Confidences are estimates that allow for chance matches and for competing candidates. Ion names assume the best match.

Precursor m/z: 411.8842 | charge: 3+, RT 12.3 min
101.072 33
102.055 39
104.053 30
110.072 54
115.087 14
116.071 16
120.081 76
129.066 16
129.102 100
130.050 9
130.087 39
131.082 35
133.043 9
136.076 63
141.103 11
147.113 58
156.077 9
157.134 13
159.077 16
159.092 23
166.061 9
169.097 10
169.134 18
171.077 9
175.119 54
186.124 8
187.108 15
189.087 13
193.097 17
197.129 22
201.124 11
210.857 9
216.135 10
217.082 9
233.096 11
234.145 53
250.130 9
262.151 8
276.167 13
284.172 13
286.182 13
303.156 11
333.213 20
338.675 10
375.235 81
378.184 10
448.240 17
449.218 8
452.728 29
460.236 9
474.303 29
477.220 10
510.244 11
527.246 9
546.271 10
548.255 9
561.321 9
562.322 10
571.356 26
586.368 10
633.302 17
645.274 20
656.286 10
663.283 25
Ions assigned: 375.235 is y(3)+, 175.119 is y(1)+, 110.072 is H immonium, 474.303 is y(4)+, 571.356 is y(5)+, 663.283 is b(7)+, 645.274 is b(7)-H2O+, 286.182 is y(5)++, 276.167 is y(2)+, 477.220 is b(5)+, 548.255 is b(6)+
Ranking:
- GPNHAADPVVTR, 99%
Molecular formula: C52H84N18O17
Calculated mass: 1232.6262 Da
Precursor mass error: +3.7 ppm
Cleavages seen: 7 of 11
From protein: ADP-ribose pyrophosphatase, mitochondrial-like (LOC116291026, A0A6P8HC54)
Location: 147-158
Precursor neutral mass: 1232.631 Da
Specificity: one end was not made by the enzyme
Residues whose order the peaks leave open: G1-A5

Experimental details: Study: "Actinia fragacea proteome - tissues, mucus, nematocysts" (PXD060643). Sample source (organism): Actinia fragacea. Digestion enzyme: trypsin. How were the spectra acquired? On Q Exactive HF, using HCD.